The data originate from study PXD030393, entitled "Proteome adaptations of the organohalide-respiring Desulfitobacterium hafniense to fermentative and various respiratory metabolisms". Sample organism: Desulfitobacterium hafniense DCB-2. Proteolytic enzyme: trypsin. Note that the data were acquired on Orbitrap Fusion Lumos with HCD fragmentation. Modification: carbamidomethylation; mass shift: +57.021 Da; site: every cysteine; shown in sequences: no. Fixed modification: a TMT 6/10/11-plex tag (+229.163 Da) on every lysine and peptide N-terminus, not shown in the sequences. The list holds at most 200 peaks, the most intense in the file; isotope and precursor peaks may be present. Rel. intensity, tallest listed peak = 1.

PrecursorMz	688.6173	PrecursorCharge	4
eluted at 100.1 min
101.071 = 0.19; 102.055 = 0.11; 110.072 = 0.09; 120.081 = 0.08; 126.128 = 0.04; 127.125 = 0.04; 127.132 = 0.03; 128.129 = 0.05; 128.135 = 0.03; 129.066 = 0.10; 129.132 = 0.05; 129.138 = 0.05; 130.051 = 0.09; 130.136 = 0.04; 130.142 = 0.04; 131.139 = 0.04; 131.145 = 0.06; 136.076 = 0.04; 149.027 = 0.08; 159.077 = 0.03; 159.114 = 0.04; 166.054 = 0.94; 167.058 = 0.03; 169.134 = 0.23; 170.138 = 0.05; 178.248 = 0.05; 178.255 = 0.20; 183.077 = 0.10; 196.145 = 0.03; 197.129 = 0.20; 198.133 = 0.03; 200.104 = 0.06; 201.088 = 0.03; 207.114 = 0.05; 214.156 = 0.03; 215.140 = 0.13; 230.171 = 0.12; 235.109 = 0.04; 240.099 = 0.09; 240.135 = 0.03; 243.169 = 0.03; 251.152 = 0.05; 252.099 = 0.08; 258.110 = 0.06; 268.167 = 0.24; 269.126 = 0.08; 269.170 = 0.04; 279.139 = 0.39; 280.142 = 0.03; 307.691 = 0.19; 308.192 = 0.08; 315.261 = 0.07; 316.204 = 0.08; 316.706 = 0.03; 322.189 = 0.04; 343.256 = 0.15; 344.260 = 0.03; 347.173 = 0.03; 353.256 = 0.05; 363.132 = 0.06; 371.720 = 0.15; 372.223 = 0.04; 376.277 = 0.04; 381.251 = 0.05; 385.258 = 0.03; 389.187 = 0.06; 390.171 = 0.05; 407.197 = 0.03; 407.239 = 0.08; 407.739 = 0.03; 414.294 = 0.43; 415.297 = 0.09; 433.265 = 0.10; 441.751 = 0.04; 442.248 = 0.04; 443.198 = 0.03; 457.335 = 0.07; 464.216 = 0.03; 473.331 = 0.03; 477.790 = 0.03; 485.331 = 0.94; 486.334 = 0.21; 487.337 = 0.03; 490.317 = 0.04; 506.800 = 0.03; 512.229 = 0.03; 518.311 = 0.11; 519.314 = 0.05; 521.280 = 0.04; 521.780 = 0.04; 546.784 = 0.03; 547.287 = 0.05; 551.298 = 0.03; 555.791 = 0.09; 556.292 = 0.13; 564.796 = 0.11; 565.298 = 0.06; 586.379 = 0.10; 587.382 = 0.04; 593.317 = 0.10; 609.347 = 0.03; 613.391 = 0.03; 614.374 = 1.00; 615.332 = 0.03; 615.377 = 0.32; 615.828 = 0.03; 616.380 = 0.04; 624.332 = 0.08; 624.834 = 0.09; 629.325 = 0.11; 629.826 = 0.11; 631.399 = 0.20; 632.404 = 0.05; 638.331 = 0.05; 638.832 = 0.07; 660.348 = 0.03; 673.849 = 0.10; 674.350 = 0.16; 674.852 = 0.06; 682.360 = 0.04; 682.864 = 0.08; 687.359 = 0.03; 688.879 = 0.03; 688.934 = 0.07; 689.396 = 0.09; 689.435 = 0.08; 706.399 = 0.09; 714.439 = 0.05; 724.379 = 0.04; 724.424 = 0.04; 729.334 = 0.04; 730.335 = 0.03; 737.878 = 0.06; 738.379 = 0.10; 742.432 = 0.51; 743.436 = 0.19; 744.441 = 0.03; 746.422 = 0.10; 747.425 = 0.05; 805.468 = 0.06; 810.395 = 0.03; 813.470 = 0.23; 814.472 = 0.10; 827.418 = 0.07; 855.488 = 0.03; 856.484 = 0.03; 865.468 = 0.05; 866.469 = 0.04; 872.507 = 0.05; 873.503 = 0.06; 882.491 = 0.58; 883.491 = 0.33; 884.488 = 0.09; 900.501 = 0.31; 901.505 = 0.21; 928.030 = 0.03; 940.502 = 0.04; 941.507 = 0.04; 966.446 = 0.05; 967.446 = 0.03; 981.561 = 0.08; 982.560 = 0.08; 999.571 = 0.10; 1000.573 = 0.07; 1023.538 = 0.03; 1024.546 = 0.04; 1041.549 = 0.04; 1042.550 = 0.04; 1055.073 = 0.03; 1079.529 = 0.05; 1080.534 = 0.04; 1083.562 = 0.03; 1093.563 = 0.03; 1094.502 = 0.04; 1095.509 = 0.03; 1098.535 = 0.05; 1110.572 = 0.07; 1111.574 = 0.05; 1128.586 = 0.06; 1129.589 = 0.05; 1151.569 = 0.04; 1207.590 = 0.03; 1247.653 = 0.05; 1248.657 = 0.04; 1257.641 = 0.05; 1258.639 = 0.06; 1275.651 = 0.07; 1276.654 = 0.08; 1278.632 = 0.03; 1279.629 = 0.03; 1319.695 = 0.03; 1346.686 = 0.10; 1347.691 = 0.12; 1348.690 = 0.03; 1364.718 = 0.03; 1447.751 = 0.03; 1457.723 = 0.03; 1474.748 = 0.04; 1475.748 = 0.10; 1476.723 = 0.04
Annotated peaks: 166.054 (y1) | 279.139 (y2) | 407.197 (y3) | 343.256 (b1) | 414.294 (b2) | 485.331 (b3) | 614.374 (b4) | 742.432 (b5) | 813.470 (b6) | 900.501 (b7) | 999.571 (b8) | 215.140 (y2-CH4SO) | 389.187 (y3-H2O) | 390.171 (y3-NH3) | 724.424 (b5-H2O) | 882.491 (b7-H2O) | 981.561 (b8-H2O) | 1055.073 (b19-H2O²⁺) | 315.261 (a1) | 457.335 (a3) | 586.379 (a4) | 714.439 (a5) | 872.507 (a7) | 159.077 (internal-AS) | 169.134 (internal-VP-CO) | 183.077 (internal-AE-H2O) | 197.129 (internal-VP) | 200.104 (internal-QA) | 201.088 (internal-AE) | 207.114 (internal-SF-CO) | 235.109 (internal-SF) | 240.099 (internal-EQ-H2O) | 251.152 (internal-LH) | 258.110 (internal-EQ) | 268.167 (internal-PVA) | 322.189 (internal-ALH) | 347.173 (internal-FAQ) | 381.251 (internal-PVAL) | 518.311 (internal-PVALH) | 631.399 (internal-PVALHL) | 101.071 (immonium Q) | 102.055 (immonium E) | 110.072 (immonium H) | 120.081 (immonium F) | 230.171 (intact tag) | 126.128 (reporter ion) | 127.125 (reporter ion) | 127.132 (reporter ion) | 128.129 (reporter ion) | 128.135 (reporter ion) | 129.132 (reporter ion) | 129.138 (reporter ion) | 130.136 (reporter ion) | 130.142 (reporter ion) | 131.139 (reporter ion) | 131.145 (reporter ion) | 167.058 (y1 M+1) | 170.138 (internal-VP-CO M+1) | 198.133 (internal-VP M+1) | 269.170 (internal-PVA M+1) | 280.142 (y2 M+1) | 344.260 (b1 M+1) | 415.297 (b2 M+1) | 486.334 (b3 M+1) | 487.337 (b3 M+2) | 519.314 (internal-PVALH M+1) | 587.382 (a4 M+1) | 615.377 (b4 M+1) | 616.380 (b4 M+2) | 632.404 (internal-PVALHL M+1) | 743.436 (b5 M+1) | 744.441 (b5 M+2) | 814.472 (b6 M+1) | 883.491 (b7-H2O M+1) | 884.488 (b7-H2O M+2) | 901.505 (b7 M+1) | 982.560 (b8-H2O M+1) | 1000.573 (b8 M+1)
Matches:
1) LAAEQASVPVALHLDHGTSFAQIM(ox) - fairly high
Modifications: oxidation on M24
Formula: C119[13C]4H196N31[15N]O37S
Share of listed intensity explained: 62%
Source protein: Fructose-1,6-bisphosphate aldolase, class II (Dhaf_4839, B8FZ82)
Protein's organism: Desulfitobacterium hafniense